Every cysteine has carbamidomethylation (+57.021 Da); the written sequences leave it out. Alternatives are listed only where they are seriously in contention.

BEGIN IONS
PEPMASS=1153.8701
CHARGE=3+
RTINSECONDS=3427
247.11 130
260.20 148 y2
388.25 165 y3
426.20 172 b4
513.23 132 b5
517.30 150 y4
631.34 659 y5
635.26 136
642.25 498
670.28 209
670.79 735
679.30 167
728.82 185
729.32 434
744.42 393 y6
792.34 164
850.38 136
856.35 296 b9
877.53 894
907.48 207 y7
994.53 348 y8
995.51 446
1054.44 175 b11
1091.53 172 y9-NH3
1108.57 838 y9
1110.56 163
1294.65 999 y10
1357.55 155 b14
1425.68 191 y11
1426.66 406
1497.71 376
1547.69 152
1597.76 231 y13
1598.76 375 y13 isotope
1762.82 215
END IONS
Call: VDPNSGGNDPTMTAVSGVYTAMWNSYLNEQLK
Confidence: confident, 99%
Elemental formula: C149H227N39O52S2 | Monoisotopic mass: 3458.5759 Da | Mass error: +3.6 ppm | Explained intensity: 52% | Observed mass: 3458.588 Da | Residues whose order the peaks leave open: V1-N4, G6-D9, P10-T11, M12-A14, V15-Y19, T20-A21, L31-K32

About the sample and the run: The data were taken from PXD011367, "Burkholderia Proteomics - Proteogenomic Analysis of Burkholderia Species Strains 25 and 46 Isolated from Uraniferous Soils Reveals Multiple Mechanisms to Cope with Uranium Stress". This sample is of Burkholderia sp. H5.7(2011) origin. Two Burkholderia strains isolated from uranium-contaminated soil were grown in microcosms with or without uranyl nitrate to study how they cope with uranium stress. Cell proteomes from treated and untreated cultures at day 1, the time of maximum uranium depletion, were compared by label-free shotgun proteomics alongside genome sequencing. The sample: strain: SRS-46; genome: SAMN08567954; material: cells; treatment: untreated (no uranium); dose: 0 µM uranium; time: 1 day; medium: 4 M medium with 0.04% yeast extract. Proteins were proteolysed with trypsin. MS instrument: Q Exactive.